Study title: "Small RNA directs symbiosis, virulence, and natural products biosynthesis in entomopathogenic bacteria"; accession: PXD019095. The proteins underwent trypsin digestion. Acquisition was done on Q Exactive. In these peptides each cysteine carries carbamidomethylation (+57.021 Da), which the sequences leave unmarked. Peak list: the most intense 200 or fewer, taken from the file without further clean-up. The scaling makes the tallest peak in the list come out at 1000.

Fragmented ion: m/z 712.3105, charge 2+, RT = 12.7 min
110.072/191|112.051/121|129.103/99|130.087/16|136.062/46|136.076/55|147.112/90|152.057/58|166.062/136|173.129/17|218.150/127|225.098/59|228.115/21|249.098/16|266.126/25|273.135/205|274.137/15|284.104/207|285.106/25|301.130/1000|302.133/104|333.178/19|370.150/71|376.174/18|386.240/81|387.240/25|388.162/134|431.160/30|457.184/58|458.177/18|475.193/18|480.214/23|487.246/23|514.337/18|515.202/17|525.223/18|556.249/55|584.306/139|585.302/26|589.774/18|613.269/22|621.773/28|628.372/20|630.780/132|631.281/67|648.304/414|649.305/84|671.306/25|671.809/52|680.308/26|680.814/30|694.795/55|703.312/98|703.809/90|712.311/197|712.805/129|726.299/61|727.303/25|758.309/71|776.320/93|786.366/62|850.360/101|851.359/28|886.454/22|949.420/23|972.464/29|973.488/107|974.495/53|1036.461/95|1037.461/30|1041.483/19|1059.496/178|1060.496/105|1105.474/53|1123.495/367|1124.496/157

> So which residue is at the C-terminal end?
Lysine (K)

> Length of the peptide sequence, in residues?
It has 13 residues.

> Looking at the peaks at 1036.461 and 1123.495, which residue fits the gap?
Gap of 87.034 observed, consistent with residue mass 87.032 for serine (S).

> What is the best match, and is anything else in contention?
YHSSVSDPAM(ox)DAK
Match confidence: very strong

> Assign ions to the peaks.
110.07 (H immonium) | 129.10 (y1-18) | 130.09 (y1-17) | 136.08 (Y immonium) | 147.11 (y1) | 218.15 (y2) | 225.10 (int. HS) | 273.14 (a2) | 274.14 (int. SSV) | 301.13 (b2) | 302.13 (int. VSD) | 333.18 (y3) | 370.15 (b3-18) | 388.16 (b3) | 431.16 (int. DPAM(ox)) | 457.18 (b4-18) | 475.19 (b4) | 480.21 (y4) | 487.25 (y5-64) | 556.25 (b5-18) | 584.31 (y6-64) | 585.30 (y6-64 M+1) | 621.77 (y12-18(2+)) | 630.78 (y12(2+)) | 631.28 (y12(2+) M+1) | 648.30 (y6) | 649.31 (y6 M+1) | 680.31 (prec-64(2+)) | 680.81 (prec-64(2+) M+1) | 703.31 (prec-18(2+)) | 703.81 (prec-18(2+) M+1) | 712.31 (prec(2+)) | 712.81 (prec(2+) M+1) | 758.31 (b7-18) | 776.32 (b7) | 786.37 (y8-64) | 850.36 (y8) | 851.36 (y8 M+1) | 972.46 (y10-64) | 1036.46 (y10) | 1037.46 (y10 M+1) | 1059.50 (y11-64) | 1060.50 (y11-64 M+1) | 1105.47 (y11-18) | 1123.50 (y11) | 1124.50 (y11 M+1)

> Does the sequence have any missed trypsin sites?
Count: 0.

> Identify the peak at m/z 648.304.
The ion observed at m/z 648.304 is y6. It represents the last 6 residues (PAMDAK), charge 1+.

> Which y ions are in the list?
y1, y2, y3, y4, y6, y8, y10, y11 and y12.